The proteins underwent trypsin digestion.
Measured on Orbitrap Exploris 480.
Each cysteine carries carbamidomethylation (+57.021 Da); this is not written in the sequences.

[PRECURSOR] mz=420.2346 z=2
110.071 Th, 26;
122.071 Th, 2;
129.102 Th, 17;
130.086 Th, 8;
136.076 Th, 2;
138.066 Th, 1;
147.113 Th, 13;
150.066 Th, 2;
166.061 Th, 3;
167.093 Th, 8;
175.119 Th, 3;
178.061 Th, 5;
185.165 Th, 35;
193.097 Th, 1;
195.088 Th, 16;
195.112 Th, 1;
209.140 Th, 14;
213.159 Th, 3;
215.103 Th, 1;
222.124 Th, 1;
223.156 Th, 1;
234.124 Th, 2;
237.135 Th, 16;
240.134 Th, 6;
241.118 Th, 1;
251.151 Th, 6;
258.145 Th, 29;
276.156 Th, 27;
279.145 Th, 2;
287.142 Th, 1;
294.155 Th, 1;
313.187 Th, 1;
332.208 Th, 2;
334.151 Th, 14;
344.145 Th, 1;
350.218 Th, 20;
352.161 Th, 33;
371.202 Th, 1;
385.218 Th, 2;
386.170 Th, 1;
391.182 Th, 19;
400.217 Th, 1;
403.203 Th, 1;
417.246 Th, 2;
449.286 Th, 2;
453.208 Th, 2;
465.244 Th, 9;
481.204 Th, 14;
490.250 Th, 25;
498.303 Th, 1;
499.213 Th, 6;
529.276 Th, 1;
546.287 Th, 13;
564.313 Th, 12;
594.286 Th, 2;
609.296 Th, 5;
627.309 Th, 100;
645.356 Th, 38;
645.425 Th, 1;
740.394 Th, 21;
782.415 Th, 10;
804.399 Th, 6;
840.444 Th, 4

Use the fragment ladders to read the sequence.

Charge 2+ and m/z 420.2346 put the neutral mass of the precursor at 838.455 Da.

y series from the C-terminal end, starting value H2O + H+ (19.018):
y1 147.113: +128.095 = K
y2 276.156: +129.043 = E
y3 391.182: +115.026 = D
y4 490.250: +99.068 = V
y5 627.309: +137.059 = H
y6 740.394: +113.085 = L/I
How far from the last y ion to MH+? 99.07 = V

b series from the N-terminal end, starting value H+ (1.007):
b2 213.159: +212.152 = possibly L/I + V
b3 350.218: +137.059 = H
b4 449.286: +99.068 = V
b5 564.313: +115.027 = D
Between the last b ion and the whole peptide (MH+ - H2O): 257.14 = possibly E + K, or R + T

Calculated mass 838.455 Da; matched peptide VIHVDEK. These steps cannot tell L from I.

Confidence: 0.99
Interpreted peaks: 627.309 y5; 185.165 a2; 352.161 int HVD; 258.145 y2-H2O; 276.156 y2; 110.071 imm. H; 490.250 y4; 740.394 y6; 350.218 b3; 391.182 y3; 129.102 y1-H2O; 237.135 int HV; 481.204 int HVDE; 209.140 int HV-CO; 147.113 y1; 564.313 b5; 465.244 int IHVD; 130.086 y1-NH3; 251.151 int IH; 609.296 y5-H2O; 213.159 b2; 449.286 b4; 332.208 b3-H2O; 223.156 int IH-CO; 215.103 int VD; 344.145 int VDE